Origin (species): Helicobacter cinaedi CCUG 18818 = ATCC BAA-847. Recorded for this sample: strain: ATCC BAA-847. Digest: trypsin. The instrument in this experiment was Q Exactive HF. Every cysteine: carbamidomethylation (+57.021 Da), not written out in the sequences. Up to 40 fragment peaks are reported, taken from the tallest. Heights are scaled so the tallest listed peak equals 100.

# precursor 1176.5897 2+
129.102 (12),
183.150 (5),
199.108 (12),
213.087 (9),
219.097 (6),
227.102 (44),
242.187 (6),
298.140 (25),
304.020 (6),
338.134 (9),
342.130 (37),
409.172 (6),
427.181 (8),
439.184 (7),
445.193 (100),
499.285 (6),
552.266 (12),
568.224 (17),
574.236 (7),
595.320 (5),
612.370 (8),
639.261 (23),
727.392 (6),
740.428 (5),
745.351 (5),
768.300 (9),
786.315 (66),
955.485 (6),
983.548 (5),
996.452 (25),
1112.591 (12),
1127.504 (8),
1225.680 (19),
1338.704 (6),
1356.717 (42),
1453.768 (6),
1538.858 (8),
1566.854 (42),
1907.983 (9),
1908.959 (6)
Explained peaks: y2 at 219.097, y4 at 445.193, y5 at 574.236, y7 at 786.315, y9 at 996.452, y10 at 1127.504, b2 at 242.187, b4 at 499.285, b5 at 612.370, b7 at 740.428, b9 at 983.548, b10 at 1112.591, b11 at 1225.680, b12 at 1356.717, b13 at 1453.768, b13^2 at 727.392, b14 at 1566.854, b17 at 1907.983, y4-H2O at 427.181, y7-H2O at 768.300, b12-H2O at 1338.704, a14 at 1538.858, internal EP-CO at 199.108, internal PD at 213.087, internal EP at 227.102, internal PEA at 298.140, internal PDE at 342.130, internal PDEP at 439.184, internal PLPDE at 552.266, internal PDEPE at 568.224, internal PDEPEA at 639.261
Likeliest peptide: IKEQIGAKDEIMPLPDEPEAE
Reliability: 99%
Mods: none | Calculated mass: 2351.1566 Da | Error: +3.5 ppm | Explained intensity: 91%